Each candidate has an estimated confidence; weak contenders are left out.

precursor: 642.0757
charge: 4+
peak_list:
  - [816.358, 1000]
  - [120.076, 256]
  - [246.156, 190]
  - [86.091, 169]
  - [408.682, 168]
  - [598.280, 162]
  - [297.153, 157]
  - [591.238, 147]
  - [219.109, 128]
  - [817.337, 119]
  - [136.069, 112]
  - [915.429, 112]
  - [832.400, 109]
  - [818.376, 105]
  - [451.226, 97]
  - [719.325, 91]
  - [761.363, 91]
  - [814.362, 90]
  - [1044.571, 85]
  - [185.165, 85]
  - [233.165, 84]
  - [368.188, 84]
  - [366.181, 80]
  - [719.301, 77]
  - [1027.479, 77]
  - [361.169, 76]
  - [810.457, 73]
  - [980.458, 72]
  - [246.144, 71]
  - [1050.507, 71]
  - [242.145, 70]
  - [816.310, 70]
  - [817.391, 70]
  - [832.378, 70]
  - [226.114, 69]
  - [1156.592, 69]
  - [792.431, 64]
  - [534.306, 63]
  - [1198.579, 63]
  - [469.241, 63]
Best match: VLPAQATEYAFAFIQVPQDDDAR, highly likely
Elemental formula: C116H173N29O37
Theoretical neutral mass: 2564.2547 Da
Backbone bonds with an ion: 7 of 22
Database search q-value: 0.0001
Protein match: Staphylococcal nuclease domain-containing protein 1 (SND1, Q7KZF4)
Annotation: 246.156 = y2, 591.238 = y5, 719.301 = y6, 816.358 = y7, 408.682 = y7 2+, 915.429 = y8, 761.363 = y13 2+, 810.457 = b8, 792.431 = b8-H2O, 185.165 = a2, 366.181 = internal-FAF, 469.241 = internal-PAQAT

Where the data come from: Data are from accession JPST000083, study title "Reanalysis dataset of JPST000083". Sample from Homo sapiens. Deep proteome profiling of a human induced pluripotent stem cell line by single-shot LC-MS/MS on a two-meter monolithic silica C18 capillary column without prefractionation. there are no experimental groups. The sample: strain: 414C2 induced pluripotent stem cell line; material: cells. Digest: trypsin. Data acquired on TripleTOF 5600.